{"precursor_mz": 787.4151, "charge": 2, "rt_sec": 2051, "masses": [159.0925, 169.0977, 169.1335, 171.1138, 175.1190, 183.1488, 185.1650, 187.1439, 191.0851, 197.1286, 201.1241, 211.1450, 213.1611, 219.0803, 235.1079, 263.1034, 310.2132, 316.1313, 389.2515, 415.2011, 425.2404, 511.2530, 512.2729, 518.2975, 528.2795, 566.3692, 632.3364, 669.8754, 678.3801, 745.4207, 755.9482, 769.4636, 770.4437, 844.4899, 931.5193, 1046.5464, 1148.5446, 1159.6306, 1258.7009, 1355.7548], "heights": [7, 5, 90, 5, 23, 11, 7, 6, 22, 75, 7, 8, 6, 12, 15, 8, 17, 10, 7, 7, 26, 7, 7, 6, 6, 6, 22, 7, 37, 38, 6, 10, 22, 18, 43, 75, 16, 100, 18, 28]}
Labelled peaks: 175.1190 is y1 | 389.2515 is y3 | 518.2975 is y4 | 632.3364 is y5 | 745.4207 is y6 | 844.4899 is y7 | 931.5193 is y8 | 1046.5464 is y9 | 1159.6306 is y10 | 1258.7009 is y11 | 1355.7548 is y12 | 678.3801 is y12²⁺ | 219.0803 is b2 | 316.1313 is b3 | 415.2011 is b4 | 191.0851 is a2 | 169.1335 is int(PV-CO) | 185.1650 is int(VL-CO) | 197.1286 is int(PV) | 213.1611 is int(VL) | 310.2132 is int(PVL) | 425.2404 is int(PVLD) | 512.2729 is int(PVLDS)
Top candidate: SMPVLDSVLNETLR
Match confidence: firm
PTMs: none | Molecular formula: C67H116N18O23S | Precursor error: -1.6 ppm | Matched intensity: 82% | Protein: Prostacyclin synthase (Ptgis, O35074) | Residues: 338-351 | Species: Mus musculus | Cleavage: one end was not made by the enzyme | Stretches of unproven order: S1-M2, T12-L13

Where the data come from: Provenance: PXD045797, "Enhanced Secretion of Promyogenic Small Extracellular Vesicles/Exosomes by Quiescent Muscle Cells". Taxonomy: Mus musculus. Recorded for this sample: strain: C2C12A2 myoblast subclone; material: small extracellular vesicles (exosomes) from culture supernatant; extract: ultracentrifugation exosome pellet, SDS-PAGE in-gel trypsin digest. Digestion of the proteins employed trypsin. Instrument = Orbitrap Exploris 240; fragmentation = HCD.